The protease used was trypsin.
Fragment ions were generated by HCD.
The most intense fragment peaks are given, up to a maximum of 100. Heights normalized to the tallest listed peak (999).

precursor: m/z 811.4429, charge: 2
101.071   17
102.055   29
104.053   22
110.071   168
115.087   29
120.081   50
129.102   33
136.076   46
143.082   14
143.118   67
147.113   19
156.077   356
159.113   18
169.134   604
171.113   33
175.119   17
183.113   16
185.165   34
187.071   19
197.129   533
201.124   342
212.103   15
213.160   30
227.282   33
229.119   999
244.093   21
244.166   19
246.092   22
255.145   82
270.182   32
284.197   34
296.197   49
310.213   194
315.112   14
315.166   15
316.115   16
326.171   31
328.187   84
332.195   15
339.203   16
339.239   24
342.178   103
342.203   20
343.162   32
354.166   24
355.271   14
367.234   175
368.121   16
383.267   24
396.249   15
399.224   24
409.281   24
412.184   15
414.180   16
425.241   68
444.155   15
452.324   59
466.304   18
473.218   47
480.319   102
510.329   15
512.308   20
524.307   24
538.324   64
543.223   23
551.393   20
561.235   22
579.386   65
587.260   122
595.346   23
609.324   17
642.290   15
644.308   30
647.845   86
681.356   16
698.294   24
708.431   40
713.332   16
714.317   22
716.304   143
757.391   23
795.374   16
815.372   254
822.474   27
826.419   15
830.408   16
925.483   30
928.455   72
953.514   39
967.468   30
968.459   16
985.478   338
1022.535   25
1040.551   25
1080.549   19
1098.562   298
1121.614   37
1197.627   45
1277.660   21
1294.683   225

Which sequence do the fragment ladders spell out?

Given a precursor m/z of 811.4429 and a charge of 2+, the neutral mass equals 1620.871 Da.

For the y series, read from the C-terminus and start from water plus a proton (19.018):
y1 156.077: +137.059 = H
y2 255.145: +99.068 = V
y3 342.178: +87.033 = S
y4 473.218: +131.040 = M
y5 587.260: +114.042 = N
y6 716.304: +129.044 = E
y7 815.372: +99.068 = V
y8 928.455: +113.083 = L/I
y9 985.478: +57.023 = G
y10 1098.562: +113.084 = L/I
y11 1197.627: +99.065 = V
y12 1294.683: +97.056 = P
Remainder from the last y ion to MH+: 327.20 = a stretch of undetermined residues

The b series goes from the N-terminus, and its starting value is a proton (1.007):
b2 229.119: +228.112 = a gap consistent with D + L/I, or E + V, or M + P
b3 328.187: +99.068 = V
b4 425.241: +97.054 = P
b5 524.307: +99.066 = V

That gives [228.112 Da]VPVLGLVENMSVH; these steps do not settle the rest. L is written for L/I.

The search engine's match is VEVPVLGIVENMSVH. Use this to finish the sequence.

The gap of 228.112 is VE, calculated 228.111.
Total: 1620.855 Da calculated, 1620.871 Da from the precursor.

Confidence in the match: strong
Explained peaks: 102.055 immonium E | 104.053 immonium M | 110.071 immonium H | 143.118 int(LG-CO) | 156.077 y1 | 169.134 int(VP-CO) | 171.113 int(LG) | 185.165 int(VL-CO) | 197.129 int(VP) | 201.124 a2 | 213.160 int(VL) | 229.119 b2 | 244.093 int(EN) | 246.092 int(NM) | 255.145 y2 | 270.182 int(VLG) | 284.197 int(LGI) | 296.197 int(VPV) | 310.213 int(PVL) | 326.171 int(EVP) | 328.187 b3 | 342.178 y3 | 342.203 int(IVE) | 343.162 int(VEN) | 367.234 int(PVLG) | 383.267 int(VLGI) | 399.224 int(GIVE) | 409.281 int(VPVL) | 425.241 b4 | 473.218 y4 | 480.319 int(PVLGI) | 524.307 b5 | 579.386 int(PVLGIV) | 587.260 y5 | 647.845 y12++ | 698.294 y6-H2O | 716.304 y6 | 815.372 y7 | 928.455 y8 | 967.468 y9-H2O | 968.459 y9-NH3 | 985.478 y9 | 1080.549 y10-H2O | 1098.562 y10 | 1197.627 y11 | 1277.660 y12-NH3 | 1294.683 y12